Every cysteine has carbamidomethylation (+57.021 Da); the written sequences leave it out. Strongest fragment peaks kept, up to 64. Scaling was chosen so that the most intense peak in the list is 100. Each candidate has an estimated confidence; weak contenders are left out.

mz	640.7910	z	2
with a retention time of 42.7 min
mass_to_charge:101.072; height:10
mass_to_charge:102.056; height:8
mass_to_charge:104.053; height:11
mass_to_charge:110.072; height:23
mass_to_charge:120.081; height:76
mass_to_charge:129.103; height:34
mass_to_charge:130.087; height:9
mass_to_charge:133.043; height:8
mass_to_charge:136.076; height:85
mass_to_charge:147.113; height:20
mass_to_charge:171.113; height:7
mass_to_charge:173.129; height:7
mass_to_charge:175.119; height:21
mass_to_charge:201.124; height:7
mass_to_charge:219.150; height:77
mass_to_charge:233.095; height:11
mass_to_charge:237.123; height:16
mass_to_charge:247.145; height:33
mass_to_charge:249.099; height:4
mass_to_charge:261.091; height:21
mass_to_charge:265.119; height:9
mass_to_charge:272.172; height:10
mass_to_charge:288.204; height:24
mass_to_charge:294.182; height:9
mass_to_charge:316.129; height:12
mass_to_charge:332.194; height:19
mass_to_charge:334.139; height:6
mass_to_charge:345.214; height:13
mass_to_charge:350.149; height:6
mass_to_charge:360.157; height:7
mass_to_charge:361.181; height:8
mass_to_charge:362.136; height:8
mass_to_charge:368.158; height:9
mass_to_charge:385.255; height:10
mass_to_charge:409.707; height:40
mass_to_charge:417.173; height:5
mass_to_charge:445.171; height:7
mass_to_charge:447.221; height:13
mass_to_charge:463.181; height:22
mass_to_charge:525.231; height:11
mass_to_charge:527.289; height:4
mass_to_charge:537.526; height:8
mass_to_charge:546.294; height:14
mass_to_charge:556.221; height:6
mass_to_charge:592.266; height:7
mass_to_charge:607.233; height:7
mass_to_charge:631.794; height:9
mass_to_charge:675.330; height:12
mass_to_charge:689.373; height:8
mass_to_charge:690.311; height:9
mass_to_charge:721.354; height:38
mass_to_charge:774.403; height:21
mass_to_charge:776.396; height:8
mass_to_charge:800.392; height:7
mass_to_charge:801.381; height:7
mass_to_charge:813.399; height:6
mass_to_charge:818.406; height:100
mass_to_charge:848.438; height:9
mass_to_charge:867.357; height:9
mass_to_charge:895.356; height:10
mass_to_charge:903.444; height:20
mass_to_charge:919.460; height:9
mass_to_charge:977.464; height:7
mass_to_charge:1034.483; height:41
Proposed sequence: [Gln->pyro-Glu]-QSYTPPSNEFK
Certainty: fairly confident
Molecular formula: C58H81N13O20; Monoisotopic mass: 1279.5721 Da; Share of listed intensity explained: 49%; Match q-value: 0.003; Organism: Homo sapiens; Order not fixed by the main ion series: Q1-Y3, P6-E9
Ion assignments: 147.113: y1, 294.182: y2, 721.354: y6, 361.181: y6²⁺, 818.406: y7, 409.707: y7²⁺, 919.460: y8, 362.136: b3, 463.181: b4, 129.103: y1-H2O, 130.087: y1-NH3, 800.392: y7-H2O, 801.381: y7-NH3, 445.171: b4-H2O, 334.139: a3, 631.794: p-H2O²⁺, 237.123: internal YT-CO, 265.119: internal YT, 525.231: internal PPSNE, 101.072: Q immonium, 102.056: E immonium, 120.081: F immonium, 136.076: Y immonium
Apparently also in the isolation window: FVMEVEVDGQK (2+, m/z 640.82): 247.145: b2, 332.194: y3, 447.221: y4, 546.294: y5, 675.330: y6, 774.403: y7, 903.444: y8, 1034.483: y9

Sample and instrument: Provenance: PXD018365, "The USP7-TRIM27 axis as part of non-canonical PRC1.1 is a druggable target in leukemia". Taxonomy: Homo sapiens. The study examines how the deubiquitinase USP7 and TRIM27 contribute to the non-canonical PRC1.1 Polycomb complex in leukemia cells. GFP-tagged Polycomb subunits or USP7 were pulled down from K562 nuclear extracts, and interactors were quantified label-free. Pull-downs compared USP7 inhibitor (P22077) treatment with DMSO vehicle. Recorded for this sample: strain: K562; genotype: expressing GFP-RING1B; treatment: vehicle (DMSO); extract: GFP-Trap pull-down. Peptides were generated by digestion with trypsin. Setup: Q Exactive, HCD.